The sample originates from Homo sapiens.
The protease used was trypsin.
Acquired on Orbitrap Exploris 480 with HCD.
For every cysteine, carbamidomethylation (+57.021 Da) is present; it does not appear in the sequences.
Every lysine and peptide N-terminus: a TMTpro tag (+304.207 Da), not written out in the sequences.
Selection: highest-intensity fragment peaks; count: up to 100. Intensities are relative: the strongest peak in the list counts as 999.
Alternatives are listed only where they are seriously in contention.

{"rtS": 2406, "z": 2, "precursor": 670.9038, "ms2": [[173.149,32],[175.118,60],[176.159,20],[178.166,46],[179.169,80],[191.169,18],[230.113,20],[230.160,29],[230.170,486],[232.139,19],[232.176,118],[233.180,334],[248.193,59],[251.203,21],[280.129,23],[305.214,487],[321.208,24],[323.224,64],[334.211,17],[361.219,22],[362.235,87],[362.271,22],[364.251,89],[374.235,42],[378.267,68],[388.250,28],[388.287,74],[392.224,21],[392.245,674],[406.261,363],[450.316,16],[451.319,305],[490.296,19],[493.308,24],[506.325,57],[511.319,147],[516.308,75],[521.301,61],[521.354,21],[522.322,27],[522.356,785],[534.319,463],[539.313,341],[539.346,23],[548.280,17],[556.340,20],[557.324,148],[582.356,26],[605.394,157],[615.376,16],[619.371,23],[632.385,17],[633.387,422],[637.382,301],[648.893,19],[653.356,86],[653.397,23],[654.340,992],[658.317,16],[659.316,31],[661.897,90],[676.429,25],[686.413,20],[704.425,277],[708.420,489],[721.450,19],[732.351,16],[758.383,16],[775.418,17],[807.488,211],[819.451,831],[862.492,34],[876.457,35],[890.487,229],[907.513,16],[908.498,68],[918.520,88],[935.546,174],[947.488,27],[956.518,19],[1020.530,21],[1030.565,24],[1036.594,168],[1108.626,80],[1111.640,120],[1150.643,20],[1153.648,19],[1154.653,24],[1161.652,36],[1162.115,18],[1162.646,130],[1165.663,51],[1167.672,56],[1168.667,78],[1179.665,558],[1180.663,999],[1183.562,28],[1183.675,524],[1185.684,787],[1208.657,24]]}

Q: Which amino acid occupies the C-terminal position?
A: Lysine, i.e. K.

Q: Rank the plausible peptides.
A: TQVADAK
Probability correct: 99%

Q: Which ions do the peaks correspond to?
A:
305.214: whole tag
378.267: a1
406.261: b1
451.319: y1
506.325: a2
516.308: b2-H2O
522.356: y2
534.319: b2
605.394: a3
615.376: b3-H2O
619.371: y3-H2O
633.387: b3
637.382: y3
661.897: parent-H2O^2
676.429: a4
686.413: b4-H2O
704.425: b4
708.420: y4
807.488: y5
819.451: b5
862.492: a6
890.487: b6
918.520: y6-NH3
935.546: y6

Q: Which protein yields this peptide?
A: Inter-alpha-trypsin inhibitor heavy chain H2 (ITIH2, P19823), residues 368 to 374.

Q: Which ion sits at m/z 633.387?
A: m/z 633.387 is labelled b3, which refers to the first 3 residues (TQV), charge 1+.